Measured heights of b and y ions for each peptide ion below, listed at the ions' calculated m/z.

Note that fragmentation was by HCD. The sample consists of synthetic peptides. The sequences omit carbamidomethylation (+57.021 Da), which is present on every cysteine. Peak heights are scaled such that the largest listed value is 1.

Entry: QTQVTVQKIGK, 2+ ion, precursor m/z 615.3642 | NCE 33
'147.113': 0.125 (y1)
'204.134': 0.547 (y2)
'230.114': 0.305 (b2)
'317.218': 0.292 (y3)
'358.172': 0.140 (b3)
'387.248': 0.023 (y7++)
'436.782': 0.028 (y8++)
'445.313': 0.272 (y4)
'500.811': 0.059 (y9++)
'542.311': 0.022 (b10++)
'551.335': 0.030 (y10++)
'573.372': 0.277 (y5)
'657.357': 0.018 (b6)
'672.440': 0.375 (y6)
'773.488': 1.000 (y7)
'872.556': 0.436 (y8)
'1000.615': 0.250 (y9)
'1101.663': 0.055 (y10)

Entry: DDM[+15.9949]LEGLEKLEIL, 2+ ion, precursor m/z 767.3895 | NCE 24
'132.102': 0.151 (y1)
'245.186': 0.578 (y2)
'374.229': 0.046 (y3)
'378.097': 0.286 (b3)
'491.181': 0.148 (b4)
'524.237': 0.061 (b9++)
'580.779': 0.131 (b10++)
'615.408': 0.099 (y5)
'620.223': 0.157 (b5)
'645.300': 1.000 (b11++)
'652.363': 0.042 (y11++)
'677.245': 0.038 (b6)
'701.842': 0.575 (b12++)
'744.450': 0.129 (y6)
'790.329': 0.136 (b7)
'914.556': 0.219 (y8)
'919.371': 0.120 (b8)
'1043.598': 0.190 (y9)
'1047.466': 0.086 (b9)
'1156.682': 0.074 (y10)
'1160.550': 0.149 (b10)
'1289.593': 0.521 (b11)

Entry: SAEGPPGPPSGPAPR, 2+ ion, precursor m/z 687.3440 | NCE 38
'159.076': 0.138 (b2)
'175.119': 0.232 (y1)
'272.172': 0.205 (y2)
'288.119': 0.097 (b3)
'389.714': 0.467 (y8++)
'440.262': 0.095 (y4)
'442.193': 0.044 (b5)
'466.751': 0.128 (y10++)
'497.283': 0.188 (y5)
'584.315': 0.136 (y6)
'596.267': 0.059 (b7)
'681.368': 0.413 (y7)
'778.421': 0.609 (y8)
'835.442': 0.362 (y9)
'932.495': 1.000 (y10)

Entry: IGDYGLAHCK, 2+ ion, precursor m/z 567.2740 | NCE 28
'147.113': 0.068 (y1)
'171.113': 0.183 (b2)
'286.140': 0.540 (b3)
'307.143': 0.298 (y2)
'343.176': 0.013 (y6++)
'424.708': 0.352 (y7++)
'444.202': 0.273 (y3)
'449.203': 0.039 (b4)
'482.221': 0.332 (y8++)
'494.221': 0.014 (b9++)
'506.225': 0.102 (b5)
'510.732': 0.902 (y9++)
'515.240': 0.414 (y4)
'619.309': 0.042 (b6)
'628.324': 0.183 (y5)
'685.345': 0.867 (y6)
'690.346': 0.040 (b7)
'827.405': 0.095 (b8)
'848.408': 0.491 (y7)
'963.435': 0.395 (y8)
'987.435': 0.055 (b9)
'1020.457': 1.000 (y9)

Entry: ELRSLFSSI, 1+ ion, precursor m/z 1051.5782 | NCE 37
'219.134': 0.341 (y2)
'399.235': 1.000 (b3)
'486.267': 0.405 (b4)
'809.452': 0.825 (y7)
'920.484': 0.817 (b8)
'922.536': 0.812 (y8)

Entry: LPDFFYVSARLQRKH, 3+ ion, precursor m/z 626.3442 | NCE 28
'156.077': 0.412 (y1)
'211.144': 0.128 (b2)
'326.171': 0.086 (b3)
'473.239': 0.038 (b4)
'498.297': 0.082 (y8++)
'547.831': 0.177 (y9++)
'629.362': 0.406 (y10++)
'702.897': 0.469 (y11++)
'776.431': 0.436 (y12++)
'833.944': 1.000 (y13++)
'882.471': 0.602 (y14++)

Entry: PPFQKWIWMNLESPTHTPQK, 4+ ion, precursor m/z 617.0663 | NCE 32
'147.113': 0.662 (y1)
'195.113': 0.064 (b2)
'275.171': 0.120 (y2)
'305.669': 0.256 (y5++)
'342.173': 0.106 (y9+++)
'342.181': 0.106 (b3)
'372.224': 0.942 (y3)
'392.711': 0.235 (b6++)
'404.719': 0.431 (y7++)
'448.235': 0.538 (y8++)
'449.253': 0.376 (b7++)
'470.240': 0.278 (b4)
'473.272': 0.631 (y4)
'512.757': 0.104 (y9++)
'542.292': 0.232 (b8++)
'569.299': 0.340 (y10++)
'598.335': 0.753 (b5)
'607.813': 0.415 (b9++)
'610.331': 0.363 (y5)
'626.320': 0.632 (y11++)
'664.834': 0.299 (b10++)
'691.840': 0.671 (y12++)
'698.680': 0.126 (b17+++)
'711.378': 0.409 (y6)
'721.376': 0.319 (b11++)
'773.717': 0.070 (b19+++)
'784.414': 0.414 (b6)
'784.880': 0.526 (y13++)
'785.897': 0.334 (b12++)
'790.068': 0.119 (y19+++)
'808.431': 1.000 (y7)
'829.413': 0.091 (b13++)
'841.422': 0.158 (y14++)
'895.463': 0.875 (y8)
'897.498': 0.532 (b7)
'934.462': 0.074 (y15++)
'998.509': 0.098 (y16++)
'1024.506': 0.439 (y9)
'1062.538': 0.053 (y17++)
'1083.577': 0.084 (b8)
'1137.590': 0.178 (y10)
'1251.633': 0.172 (y11)